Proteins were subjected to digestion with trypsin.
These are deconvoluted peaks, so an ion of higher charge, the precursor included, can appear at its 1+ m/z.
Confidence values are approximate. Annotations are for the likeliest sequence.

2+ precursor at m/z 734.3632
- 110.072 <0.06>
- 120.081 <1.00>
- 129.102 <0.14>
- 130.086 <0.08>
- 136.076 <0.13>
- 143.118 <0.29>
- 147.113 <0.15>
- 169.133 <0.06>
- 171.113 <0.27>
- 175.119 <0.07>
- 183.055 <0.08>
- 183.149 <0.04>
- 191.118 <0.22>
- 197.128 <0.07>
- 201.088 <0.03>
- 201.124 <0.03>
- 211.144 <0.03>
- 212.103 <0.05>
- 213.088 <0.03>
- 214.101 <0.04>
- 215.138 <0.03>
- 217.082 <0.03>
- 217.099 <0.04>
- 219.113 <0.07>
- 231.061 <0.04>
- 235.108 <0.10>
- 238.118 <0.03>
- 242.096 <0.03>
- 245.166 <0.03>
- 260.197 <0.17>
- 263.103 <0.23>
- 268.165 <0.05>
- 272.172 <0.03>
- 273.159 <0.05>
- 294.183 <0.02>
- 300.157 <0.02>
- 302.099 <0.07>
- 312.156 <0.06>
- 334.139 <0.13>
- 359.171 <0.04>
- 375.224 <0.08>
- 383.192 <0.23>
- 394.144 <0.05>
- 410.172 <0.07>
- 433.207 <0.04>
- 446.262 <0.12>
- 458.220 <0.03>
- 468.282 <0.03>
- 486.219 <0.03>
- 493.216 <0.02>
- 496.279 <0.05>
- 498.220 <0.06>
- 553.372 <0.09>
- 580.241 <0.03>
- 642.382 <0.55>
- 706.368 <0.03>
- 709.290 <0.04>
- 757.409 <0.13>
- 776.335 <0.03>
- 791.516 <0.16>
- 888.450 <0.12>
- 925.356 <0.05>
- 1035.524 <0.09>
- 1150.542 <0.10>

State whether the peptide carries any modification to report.
No, none to report.

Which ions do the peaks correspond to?
147.11 y(1) +K
260.20 y(2) +L
375.22 y(3) +D
446.26 y(4) +A
642.38 y(6) +PV
757.41 y(7) +D
888.45 y(8) +M
1035.52 y(9) +F
1150.54 y(10) +D
171.11 b(2) +VA
433.21 b(4) +FD
129.10 y(1)-18
130.09 y(1)-17
143.12 a(2)
169.13 PV-28 internal
191.12 AF-28 internal
197.13 PV internal
213.09 DP internal
219.11 AF internal
235.11 FD-28 internal
263.10 FD internal
268.17 PVA internal
300.16 ADL internal
312.16 DPV internal
334.14 AFD internal
383.19 DPVA internal
394.14 DFM internal
410.17 FDF internal
496.28 PVADL internal
120.08 immonium F

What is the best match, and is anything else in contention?
1. VAFDFMDPVADLK (prob. 0.99)